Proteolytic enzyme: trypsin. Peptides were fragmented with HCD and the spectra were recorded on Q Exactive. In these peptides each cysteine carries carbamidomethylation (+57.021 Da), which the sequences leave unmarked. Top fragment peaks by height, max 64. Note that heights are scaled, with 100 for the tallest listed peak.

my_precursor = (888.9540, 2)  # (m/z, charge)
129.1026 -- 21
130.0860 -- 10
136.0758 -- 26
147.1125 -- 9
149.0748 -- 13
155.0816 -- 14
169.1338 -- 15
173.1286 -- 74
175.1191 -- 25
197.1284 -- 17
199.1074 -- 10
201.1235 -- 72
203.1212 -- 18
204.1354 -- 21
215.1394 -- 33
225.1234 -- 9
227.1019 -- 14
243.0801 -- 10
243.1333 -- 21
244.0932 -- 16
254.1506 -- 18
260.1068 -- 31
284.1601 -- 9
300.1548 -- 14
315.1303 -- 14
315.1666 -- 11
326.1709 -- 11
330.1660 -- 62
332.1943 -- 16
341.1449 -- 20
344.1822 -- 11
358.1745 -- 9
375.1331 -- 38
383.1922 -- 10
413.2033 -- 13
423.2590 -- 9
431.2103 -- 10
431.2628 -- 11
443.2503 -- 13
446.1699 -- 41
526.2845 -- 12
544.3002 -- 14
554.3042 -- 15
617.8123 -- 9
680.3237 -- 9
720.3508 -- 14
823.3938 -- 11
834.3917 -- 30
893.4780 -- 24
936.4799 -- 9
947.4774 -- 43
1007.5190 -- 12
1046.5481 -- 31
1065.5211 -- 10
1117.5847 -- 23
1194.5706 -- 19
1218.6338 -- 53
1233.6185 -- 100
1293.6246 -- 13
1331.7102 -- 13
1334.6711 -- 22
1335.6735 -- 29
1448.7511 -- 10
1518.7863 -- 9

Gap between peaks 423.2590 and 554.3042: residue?
The residue matching the gap of 131.0452 is methionine (M), residue mass 131.0405.

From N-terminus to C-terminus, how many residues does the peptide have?
Residues: 15.

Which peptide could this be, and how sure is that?
1) SLELTPENPEIMYLK, 0.99

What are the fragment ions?
y1-H2O	129.1026
y1-NH3	130.0860
imm(Y)	136.0758
y1	147.1125
a2	173.1286
b2	201.1235
int(ELT-H2O)	326.1709
b3	330.1660
int(PEN)	341.1449
int(ELT)	344.1822
y3	423.2590
b4	443.2503
b5-H2O	526.2845
b5	544.3002
y4	554.3042
int(PENPEI)	680.3237
y7	893.4780
y8	1007.5190
y10	1233.6185
y11	1334.6711
y11 13C	1335.6735

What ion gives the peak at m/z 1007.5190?
Peak at m/z 1007.5190, assigned y8: the last 8 residues (NPEIMYLK), charge 1+.

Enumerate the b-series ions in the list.
b2, b3, b4 and b5.

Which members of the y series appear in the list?
y1, y3, y4, y7, y8, y10 and y11.